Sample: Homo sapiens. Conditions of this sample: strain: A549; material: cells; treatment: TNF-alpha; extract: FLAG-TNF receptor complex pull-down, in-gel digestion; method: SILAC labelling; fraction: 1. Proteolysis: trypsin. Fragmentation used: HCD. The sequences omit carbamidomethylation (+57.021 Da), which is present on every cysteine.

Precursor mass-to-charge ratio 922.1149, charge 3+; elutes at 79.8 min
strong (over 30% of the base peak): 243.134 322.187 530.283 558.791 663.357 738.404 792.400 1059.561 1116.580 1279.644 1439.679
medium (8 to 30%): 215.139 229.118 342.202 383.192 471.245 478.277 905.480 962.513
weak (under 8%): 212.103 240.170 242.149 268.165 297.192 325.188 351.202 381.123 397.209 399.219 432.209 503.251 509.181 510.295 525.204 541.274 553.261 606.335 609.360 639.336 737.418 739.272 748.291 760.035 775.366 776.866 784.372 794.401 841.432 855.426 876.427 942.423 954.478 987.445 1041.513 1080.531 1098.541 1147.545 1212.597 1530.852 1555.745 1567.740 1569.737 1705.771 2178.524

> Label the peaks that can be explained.
322.19,y2
478.28,y4
606.34,y5
663.36,y6
792.40,y7
905.48,y8
962.51,y9
1059.56,y10
530.28,y10^2
1116.58,y11
558.79,y11^2
1279.64,y12
1439.68,y13
1567.74,y14
784.37,y14^2
1147.55,y22^2
243.13,b2
342.20,b3
471.25,b4
639.34,b6
738.40,b7
954.48,b9
1041.51,b10
1098.54,b11
1705.77,b16
775.37,y7-17
1080.53,b11-18
215.14,a2
212.10,internal-GPG
229.12,internal-Q[Deamidated]V
268.17,internal-PAV
325.19,internal-GPGI
381.12,internal-CYG
383.19,internal-PAVD
397.21,internal-VEPA
509.18,internal-QCYG

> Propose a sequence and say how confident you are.
LQ[Deamidated]VEPAVDTSGVQCYGPGIEGQGVFR [very strong, 99%]

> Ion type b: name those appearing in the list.
b2, b3, b4, b6, b7, b9, b10, b11 and b16.

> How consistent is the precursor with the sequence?
m/z (calc) = 922.1131; error = +2.0 ppm.